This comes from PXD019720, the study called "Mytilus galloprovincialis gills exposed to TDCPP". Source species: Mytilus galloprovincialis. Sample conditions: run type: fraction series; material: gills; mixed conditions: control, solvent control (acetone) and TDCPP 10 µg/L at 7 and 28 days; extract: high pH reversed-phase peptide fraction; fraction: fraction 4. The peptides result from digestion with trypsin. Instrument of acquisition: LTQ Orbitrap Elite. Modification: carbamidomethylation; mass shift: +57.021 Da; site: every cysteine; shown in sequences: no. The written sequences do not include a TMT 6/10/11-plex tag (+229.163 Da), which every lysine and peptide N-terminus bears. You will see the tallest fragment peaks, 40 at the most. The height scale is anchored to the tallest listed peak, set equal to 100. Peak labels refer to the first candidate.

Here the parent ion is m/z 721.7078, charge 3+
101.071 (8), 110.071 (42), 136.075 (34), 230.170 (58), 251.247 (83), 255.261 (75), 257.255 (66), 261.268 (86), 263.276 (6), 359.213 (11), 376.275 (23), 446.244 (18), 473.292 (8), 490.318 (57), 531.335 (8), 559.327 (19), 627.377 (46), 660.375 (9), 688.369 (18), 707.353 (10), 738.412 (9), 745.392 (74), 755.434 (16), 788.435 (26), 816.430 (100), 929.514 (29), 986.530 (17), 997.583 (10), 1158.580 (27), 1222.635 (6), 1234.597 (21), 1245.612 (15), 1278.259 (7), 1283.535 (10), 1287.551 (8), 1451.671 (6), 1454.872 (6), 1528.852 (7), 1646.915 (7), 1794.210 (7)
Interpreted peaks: Imm-Q = 101.071; Imm-H = 110.071; Imm-Y = 136.075; whole tag = 230.170; b1 = 359.213; y1 = 376.275; b2 = 446.244; y2-NH3 = 473.292; y2 = 490.318; a3 = 531.335; b3 = 559.327; y3 = 627.377; a4 = 660.375; b4 = 688.369; y4-NH3 = 738.412; b5 = 745.392; y4 = 755.434; a6 = 788.435; b6 = 816.430; b7 = 929.514; b8 = 986.530; b10 = 1158.580; y9 = 1234.597; b11 = 1245.612
What it could be:
1. ESIEGAIGGN(+0.98)SYQHNK, fairly confident, 95%
PTMs: deamidation on N10
Formula: C87[13C]8H149N23[15N]2O32
Calculated monoisotopic mass: 2162.1010 Da
Precursor mass error: +0.3 ppm
Intensity explained: 64%
Source protein: Dynein light chain Tctex-type 1 (MGAL_10B064678, A0A8B6CNS6)
Location: 65-80
Measured neutral mass: 2162.102 Da
Order taken from the database: G9-N10